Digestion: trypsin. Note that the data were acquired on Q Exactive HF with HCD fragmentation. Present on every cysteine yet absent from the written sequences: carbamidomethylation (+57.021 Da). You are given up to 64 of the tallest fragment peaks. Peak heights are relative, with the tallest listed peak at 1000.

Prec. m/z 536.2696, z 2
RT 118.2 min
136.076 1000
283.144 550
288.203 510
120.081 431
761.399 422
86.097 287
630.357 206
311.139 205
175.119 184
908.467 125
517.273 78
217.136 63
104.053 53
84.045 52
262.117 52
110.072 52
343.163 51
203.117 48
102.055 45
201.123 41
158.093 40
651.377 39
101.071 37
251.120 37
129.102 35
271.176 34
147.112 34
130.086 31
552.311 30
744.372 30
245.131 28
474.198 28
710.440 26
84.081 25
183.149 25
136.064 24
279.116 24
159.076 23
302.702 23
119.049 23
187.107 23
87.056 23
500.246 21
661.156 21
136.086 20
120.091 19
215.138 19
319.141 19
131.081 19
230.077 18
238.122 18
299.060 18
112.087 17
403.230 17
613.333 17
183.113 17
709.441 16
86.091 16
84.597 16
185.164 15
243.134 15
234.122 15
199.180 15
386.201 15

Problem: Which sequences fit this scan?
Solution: YFMLNDLR
Confidence in the match: secure, 99%

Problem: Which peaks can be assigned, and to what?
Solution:
Imm-L/I 86.097
Imm-N 87.056
Imm-M 104.053
Imm-R-NH3 112.087
Imm-F 120.081
Imm-Y 136.076
y1-NH3 158.093
y1 175.119
ML-CO internal 217.136
ND internal 230.077
ML internal 245.131
FM-CO internal 251.120
y2-NH3 271.176
FM internal 279.116
a2 283.144
y2 288.203
b2 311.139
LND internal 343.163
y3-NH3 386.201
y3 403.230
y4-NH3 500.246
y4 517.273
y5-NH3 613.333
y5 630.357
y6-NH3 744.372
y6 761.399
y7 908.467

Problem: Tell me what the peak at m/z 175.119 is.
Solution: The identity of the m/z 175.119 peak is y1: the last residue (R), charge 1+.

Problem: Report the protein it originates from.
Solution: CUB-like domain-containing protein (C17H12.8, O45078, Caenorhabditis elegans), residues 146 to 153.

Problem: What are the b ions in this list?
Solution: b2.

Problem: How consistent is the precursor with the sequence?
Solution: theoretical_mz=536.2682; error=+2.6 ppm.